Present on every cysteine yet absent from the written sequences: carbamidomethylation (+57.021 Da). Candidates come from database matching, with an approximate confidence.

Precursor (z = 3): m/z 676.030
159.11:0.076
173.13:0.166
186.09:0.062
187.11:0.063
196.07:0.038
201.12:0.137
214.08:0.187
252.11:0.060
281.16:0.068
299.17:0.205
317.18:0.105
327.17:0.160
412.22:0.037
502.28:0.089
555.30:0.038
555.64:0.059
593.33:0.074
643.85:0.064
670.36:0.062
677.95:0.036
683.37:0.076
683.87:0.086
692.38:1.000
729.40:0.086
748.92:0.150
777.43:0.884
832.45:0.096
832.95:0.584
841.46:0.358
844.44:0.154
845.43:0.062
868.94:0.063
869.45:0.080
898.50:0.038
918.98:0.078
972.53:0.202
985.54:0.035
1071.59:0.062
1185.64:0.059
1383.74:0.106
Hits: {"GSSIQGLPTNVKDQVQQAR": 0.99}
Modified residues: none | Elemental formula: C84H144N28O30 | Explained intensity: 83% | Backbone bonds with an ion: 10 of 18 | Organism: Homo sapiens
Labelled peaks: 502.28: y4, 729.40: y6, 972.53: y8, 1071.59: y9, 1185.64: y10, 593.33: y10++, 643.85: y11++, 1383.74: y12, 692.38: y12++, 748.92: y13++, 777.43: y14++, 841.46: y15++, 683.37: y12-H2O++, 683.87: y12-NH3++, 832.45: y15-H2O++, 832.95: y15-NH3++, 214.08: b3-H2O, 327.17: b4-H2O, 670.36: parent-NH3+++, 173.13: SI-CO internal, 186.09: QG internal, 201.12: SI internal, 299.17: IQG internal, 412.22: PTNV internal

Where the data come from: Material from Homo sapiens was analysed. Fragmentation was done with HCD.